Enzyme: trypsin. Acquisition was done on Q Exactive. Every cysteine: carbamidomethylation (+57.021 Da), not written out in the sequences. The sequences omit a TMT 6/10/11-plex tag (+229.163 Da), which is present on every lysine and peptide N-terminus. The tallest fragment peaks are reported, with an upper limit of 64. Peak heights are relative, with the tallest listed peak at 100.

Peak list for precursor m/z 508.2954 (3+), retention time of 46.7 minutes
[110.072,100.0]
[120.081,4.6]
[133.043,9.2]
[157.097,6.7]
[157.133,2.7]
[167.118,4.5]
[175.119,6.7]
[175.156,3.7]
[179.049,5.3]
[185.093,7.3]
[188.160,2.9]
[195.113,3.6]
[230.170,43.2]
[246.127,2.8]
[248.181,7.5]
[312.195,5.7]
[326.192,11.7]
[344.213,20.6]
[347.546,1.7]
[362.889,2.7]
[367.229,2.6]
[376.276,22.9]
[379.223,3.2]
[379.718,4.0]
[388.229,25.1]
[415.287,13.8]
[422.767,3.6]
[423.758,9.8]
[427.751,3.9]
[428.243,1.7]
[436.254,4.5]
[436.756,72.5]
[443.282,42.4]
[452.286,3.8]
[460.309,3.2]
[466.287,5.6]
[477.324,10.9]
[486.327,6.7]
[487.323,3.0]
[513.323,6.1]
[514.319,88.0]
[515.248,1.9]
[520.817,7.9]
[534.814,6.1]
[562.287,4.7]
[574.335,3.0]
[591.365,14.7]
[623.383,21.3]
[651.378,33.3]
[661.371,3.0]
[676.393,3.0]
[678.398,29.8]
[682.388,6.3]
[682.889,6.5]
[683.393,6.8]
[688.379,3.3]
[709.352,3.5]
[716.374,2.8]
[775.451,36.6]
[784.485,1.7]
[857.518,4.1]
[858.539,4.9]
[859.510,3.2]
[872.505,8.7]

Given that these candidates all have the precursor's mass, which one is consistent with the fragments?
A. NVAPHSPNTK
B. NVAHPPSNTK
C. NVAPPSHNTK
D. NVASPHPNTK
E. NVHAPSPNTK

The answer is NVAHPPSNTK, option B. Per candidate, the matched b and y ions number 8 for A, 13 for B, 6 for C, 6 for D and 11 for E.

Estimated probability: 0.99
Assigned peaks: 376.276 (y1), 477.324 (y2), 591.365 (y3), 678.398 (y4), 775.451 (y5), 388.229 (y5^2), 872.505 (y6), 436.756 (y6^2), 344.213 (b1), 443.282 (b2), 514.319 (b3), 651.378 (b4), 326.192 (b4^2), 574.335 (y3-NH3), 661.371 (y4-NH3), 379.223 (y5-H2O^2), 379.718 (y5-NH3^2), 427.751 (y6-H2O^2), 428.243 (y6-NH3^2), 415.287 (a2), 486.327 (a3), 623.383 (a4), 157.097 (int(PS-CO)), 167.118 (int(PP-CO)), 185.093 (int(PS)), 195.113 (int(PP)), 110.072 (Imm-H), 230.170 (cleaved tag)